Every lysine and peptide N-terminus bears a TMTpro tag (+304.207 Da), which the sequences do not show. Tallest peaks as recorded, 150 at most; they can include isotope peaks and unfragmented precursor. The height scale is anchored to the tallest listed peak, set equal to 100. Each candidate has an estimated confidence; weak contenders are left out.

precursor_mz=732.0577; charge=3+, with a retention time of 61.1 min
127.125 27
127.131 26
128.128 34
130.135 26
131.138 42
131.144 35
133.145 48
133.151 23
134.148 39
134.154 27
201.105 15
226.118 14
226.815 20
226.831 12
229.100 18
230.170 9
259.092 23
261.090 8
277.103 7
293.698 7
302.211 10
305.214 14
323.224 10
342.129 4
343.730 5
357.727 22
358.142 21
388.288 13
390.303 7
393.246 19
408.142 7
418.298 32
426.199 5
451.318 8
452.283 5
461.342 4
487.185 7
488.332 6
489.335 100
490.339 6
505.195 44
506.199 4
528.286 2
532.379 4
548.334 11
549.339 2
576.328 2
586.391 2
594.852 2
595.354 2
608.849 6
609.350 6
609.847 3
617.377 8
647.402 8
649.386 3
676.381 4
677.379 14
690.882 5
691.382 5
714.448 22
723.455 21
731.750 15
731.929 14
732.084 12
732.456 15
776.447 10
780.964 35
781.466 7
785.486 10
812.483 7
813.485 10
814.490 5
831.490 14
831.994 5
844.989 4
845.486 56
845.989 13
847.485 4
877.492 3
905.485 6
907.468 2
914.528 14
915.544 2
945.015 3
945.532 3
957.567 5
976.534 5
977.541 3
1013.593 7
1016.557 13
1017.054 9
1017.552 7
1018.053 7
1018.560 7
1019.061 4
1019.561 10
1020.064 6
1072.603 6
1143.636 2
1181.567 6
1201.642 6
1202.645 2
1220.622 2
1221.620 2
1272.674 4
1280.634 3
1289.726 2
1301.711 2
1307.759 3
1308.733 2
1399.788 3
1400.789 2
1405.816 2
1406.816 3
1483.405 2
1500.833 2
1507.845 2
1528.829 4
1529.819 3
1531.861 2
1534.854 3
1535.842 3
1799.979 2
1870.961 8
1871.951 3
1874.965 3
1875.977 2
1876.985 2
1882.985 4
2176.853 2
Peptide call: LAPQAEVKDEPMEE
Estimated confidence: 99%
PTMs: only the fixed ones | Formula: C83[13C]14H158N18[15N]4O32S | Theoretical neutral mass: 2193.1484 Da | Precursor mass error: +1.3 ppm | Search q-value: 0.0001 | Protein: Uncharacterized protein (Bd0944, Q6MPB4) | Location: 72-85 | Species: Bdellovibrio bacteriovorus | Order taken from the database: none
Peak assignments: 277.103 (y2); 408.142 (y3); 505.195 (y4); 1181.567 (y7); 1280.634 (y8); 418.298 (b1); 489.335 (b2); 586.391 (b3); 714.448 (b4); 785.486 (b5); 914.528 (b6); 1013.593 (b7); 723.455 (b8++); 780.964 (b9++); 845.486 (b10++); 259.092 (y2-H2O); 487.185 (y4-H2O); 390.303 (a1); 461.342 (a2); 201.105 (internal PM-CO); 226.118 (internal PQ); 229.100 (internal PM); 261.090 (internal ME); 342.129 (internal DEP); 358.142 (internal EPM); 426.199 (internal PQAE); 532.379 (internal VK); 548.334 (internal KD); 647.402 (internal VKD); 677.379 (internal KDE); 732.456 (internal AEVK); 776.447 (internal EVKD); 957.567 (internal PQAEVK); 305.214 (whole tag); 127.125 (tag reporter); 127.131 (tag reporter); 128.128 (tag reporter); 130.135 (tag reporter); 131.138 (tag reporter); 131.144 (tag reporter); 133.145 (tag reporter); 133.151 (tag reporter); 134.148 (tag reporter); 134.154 (tag reporter); 490.339 (b2 isotope); 506.199 (y4 isotope); 549.339 (internal KD isotope); 781.466 (b9++ isotope); 845.989 (b10++ isotope)

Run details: The sample was sourced from Bdellovibrio bacteriovorus HD100. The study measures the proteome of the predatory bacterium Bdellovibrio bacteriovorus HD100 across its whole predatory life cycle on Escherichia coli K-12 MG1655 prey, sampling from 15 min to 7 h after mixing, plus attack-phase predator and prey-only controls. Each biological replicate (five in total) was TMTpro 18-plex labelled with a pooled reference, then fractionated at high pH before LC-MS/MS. Experimental condition: strain: HD100 and K-12 MG1655; material: cell pellet; genotype: wild type; medium: Ca/HEPES buffer. Digestion enzyme: trypsin. The spectra were recorded on Orbitrap Fusion Lumos.